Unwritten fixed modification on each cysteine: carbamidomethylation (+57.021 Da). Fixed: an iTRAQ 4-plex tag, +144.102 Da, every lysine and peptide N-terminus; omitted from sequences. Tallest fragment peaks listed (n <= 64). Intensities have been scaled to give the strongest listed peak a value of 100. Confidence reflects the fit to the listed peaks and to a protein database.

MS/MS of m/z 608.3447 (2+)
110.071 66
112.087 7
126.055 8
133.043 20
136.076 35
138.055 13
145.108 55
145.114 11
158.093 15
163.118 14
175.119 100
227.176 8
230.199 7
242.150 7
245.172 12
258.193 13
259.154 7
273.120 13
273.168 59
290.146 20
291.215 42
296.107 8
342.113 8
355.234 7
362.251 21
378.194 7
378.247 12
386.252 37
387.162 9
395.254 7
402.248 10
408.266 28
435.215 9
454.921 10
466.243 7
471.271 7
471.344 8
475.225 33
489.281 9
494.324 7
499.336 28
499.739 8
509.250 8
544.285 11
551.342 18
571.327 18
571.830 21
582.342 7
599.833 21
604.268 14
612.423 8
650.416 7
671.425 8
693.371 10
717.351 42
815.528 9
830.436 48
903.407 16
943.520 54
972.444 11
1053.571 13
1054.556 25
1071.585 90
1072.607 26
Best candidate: QIIIEANDR
Est. probability: 0.99
Mods: only the fixed ones | Chemical formula: C49[13C]3H90N15[15N]O17 | Mass error: +0.6 ppm | Cleavages seen: 7 of 8 | Protein match: Spermatogenesis-defective protein 39 homolog (Vipas39, Q8BGQ1) | Location: 298-306 | Species: Mus musculus | Precursor neutral mass: 1214.675 Da | Order not shown by the fragments: A6-N7
Fragment annotation: imm R-17 = 112.087, intact tag = 145.108, y1-17 = 158.093, y1 = 175.119, internal II = 227.176, a1 = 245.172, y2-17 = 273.120, b1 = 273.168, y2 = 290.146, b2 = 386.252, y3-17 = 387.162, a3 = 471.344, y4 = 475.225, b3 = 499.336, precursor-17^2 = 599.833, y5 = 604.268, b4 = 612.423, y6 = 717.351, y7 = 830.436, y8 = 943.520

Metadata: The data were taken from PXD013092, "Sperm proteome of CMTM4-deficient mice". The material is from Mus musculus. Sample conditions: material: sperm; itraq mix: Cmtm4 knockout and wild type. Proteins were digested with trypsin. Spectra were acquired on Q Exactive.